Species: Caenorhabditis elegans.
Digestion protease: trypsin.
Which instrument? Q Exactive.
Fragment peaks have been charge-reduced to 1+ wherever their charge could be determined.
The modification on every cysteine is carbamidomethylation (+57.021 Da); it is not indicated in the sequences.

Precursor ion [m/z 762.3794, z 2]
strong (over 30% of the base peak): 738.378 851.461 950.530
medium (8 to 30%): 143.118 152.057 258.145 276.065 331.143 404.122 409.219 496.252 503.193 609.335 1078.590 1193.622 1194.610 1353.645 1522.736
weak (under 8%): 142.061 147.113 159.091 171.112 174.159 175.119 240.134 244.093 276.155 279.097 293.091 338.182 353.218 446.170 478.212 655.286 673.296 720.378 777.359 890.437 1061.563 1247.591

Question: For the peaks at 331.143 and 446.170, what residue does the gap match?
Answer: Difference 115.027, in line with aspartate (D) (residue mass 115.027).

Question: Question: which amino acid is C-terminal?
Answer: Arginine, i.e. R.

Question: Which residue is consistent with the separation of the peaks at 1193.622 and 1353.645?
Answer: The spacing comes out at 160.023. That corresponds to cysteine (C) with carbamidomethylation, residue mass 160.031.

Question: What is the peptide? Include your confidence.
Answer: GLCDQVIELSAYR, secure

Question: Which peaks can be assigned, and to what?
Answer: 175.12 y1 +R, 338.18 y2 +Y, 409.22 y3 +A, 496.25 y4 +S, 609.34 y5 +L, 738.38 y6 +E, 851.46 y7 +I, 950.53 y8 +V, 1078.59 y9 +Q, 1193.62 y10 +D, 1353.65 y11 +C, 171.11 b2 +GL, 331.14 b3 +C, 446.17 b4 +D, 673.30 b6 +QV, 1061.56 y9-NH3, 655.29 b6-H2O, 143.12 a2, 244.09 DQ internal, 276.07 CD internal, 404.12 CDQ internal, 503.19 CDQV internal

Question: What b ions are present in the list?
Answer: b2, b3, b4 and b6.